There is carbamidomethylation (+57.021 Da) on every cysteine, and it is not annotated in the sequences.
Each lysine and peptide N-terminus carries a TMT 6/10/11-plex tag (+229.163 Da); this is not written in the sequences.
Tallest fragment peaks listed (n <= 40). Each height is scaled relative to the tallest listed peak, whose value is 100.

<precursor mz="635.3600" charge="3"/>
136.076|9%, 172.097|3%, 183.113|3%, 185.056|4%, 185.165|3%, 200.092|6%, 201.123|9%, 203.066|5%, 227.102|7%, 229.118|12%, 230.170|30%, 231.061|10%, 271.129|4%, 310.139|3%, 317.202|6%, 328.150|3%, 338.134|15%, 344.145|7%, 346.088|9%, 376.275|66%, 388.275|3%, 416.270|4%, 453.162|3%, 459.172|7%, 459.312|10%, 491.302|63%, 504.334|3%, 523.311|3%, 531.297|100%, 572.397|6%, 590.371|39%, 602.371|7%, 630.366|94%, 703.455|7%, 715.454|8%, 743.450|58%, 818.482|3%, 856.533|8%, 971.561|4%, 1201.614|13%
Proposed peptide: SVDVILDDDLVDK (0.99)
Chemical formula: C78[13C]8H144N16[15N]2O29 | Calculated monoisotopic mass: 1903.0556 Da | Error: +1.4 ppm | Matched intensity: 87% | Bonds covered: 12 of 12 | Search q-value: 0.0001 | Neutral mass: 1903.058 Da
Ions assigned: LD-28 internal at 201.123, DD-28 internal at 203.066, LD internal at 229.118, tag ion at 230.170, DD internal at 231.061, b1 at 317.202, LDD internal at 344.145, DDD internal at 346.088, y1 at 376.275, a2 at 388.275, b2 at 416.270, LDDD internal at 459.172, y2 at 491.302, b3 at 531.297, y3 at 590.371, a4 at 602.371, b4 at 630.366, y4 at 703.455, a5 at 715.454, b5 at 743.450, y5 at 818.482, b6 at 856.533, b7 at 971.561, b9 at 1201.614

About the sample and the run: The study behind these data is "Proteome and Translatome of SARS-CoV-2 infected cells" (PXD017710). The origin of the sample is Homo sapiens. Conditions of this sample: run type: fraction series; material: cells; fraction: 1. The protease here was trypsin. Which instrument and fragmentation? Q Exactive HF and HCD.